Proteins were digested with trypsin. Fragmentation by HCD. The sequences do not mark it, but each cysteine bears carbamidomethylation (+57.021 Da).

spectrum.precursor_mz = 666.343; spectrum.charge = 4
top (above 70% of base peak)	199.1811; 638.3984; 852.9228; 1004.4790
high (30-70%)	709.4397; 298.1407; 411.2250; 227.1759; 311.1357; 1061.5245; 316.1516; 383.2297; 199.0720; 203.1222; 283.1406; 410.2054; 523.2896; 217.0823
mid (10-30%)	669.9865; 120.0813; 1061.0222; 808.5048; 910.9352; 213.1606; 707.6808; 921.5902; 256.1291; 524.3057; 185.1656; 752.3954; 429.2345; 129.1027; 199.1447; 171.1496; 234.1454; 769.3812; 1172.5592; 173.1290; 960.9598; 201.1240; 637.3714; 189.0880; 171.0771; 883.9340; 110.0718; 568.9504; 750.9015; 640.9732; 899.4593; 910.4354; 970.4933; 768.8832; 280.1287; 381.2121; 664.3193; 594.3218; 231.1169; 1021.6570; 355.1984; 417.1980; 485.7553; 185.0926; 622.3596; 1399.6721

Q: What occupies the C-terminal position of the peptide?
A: Lysine (K).

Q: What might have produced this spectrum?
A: ESVLIISTDPAHNISDAFDQKFSK
Chance of being right: 99%

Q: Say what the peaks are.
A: 110.0718 Imm-H, 120.0813 Imm-F, 129.1027 y1-H2O, 173.1290 internal-IS-CO, 185.1656 internal-VL-CO, 189.0880 a2, 199.0720 b2-H2O, 199.1811 internal-LI-CO, 201.1240 internal-IS, 213.1606 internal-VL, 217.0823 b2, 227.1759 internal-LI, 234.1454 y2, 298.1407 b3-H2O, 316.1516 b3, 381.2121 y3, 411.2250 b4-H2O, 417.1980 internal-ISTD, 429.2345 b4, 485.7553 y8++, 524.3057 b5-H2O, 568.9504 y15+++, 637.3714 y5, 640.9732 y17+++, 669.9865 y18+++, 707.6808 y19+++, 752.3954 y6, 768.8832 y13++, 769.3812 y13++ iso1, 852.9228 y15++, 899.4593 y7, 910.4354 y16++, 910.9352 y16++ iso1, 960.9598 y17++, 970.4933 y8, 1004.4790 y18++, 1061.0222 y19++, 1061.5245 y19++ iso1, 1172.5592 y10, 1399.6721 y12

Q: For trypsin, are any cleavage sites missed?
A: After K21; 1 in total.

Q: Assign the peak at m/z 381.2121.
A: The ion at m/z 381.2121 is y3, corresponding to the last 3 residues (FSK), charge 1+.

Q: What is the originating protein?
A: ATPase GET3 (GET3, O43681), residues 66 to 89.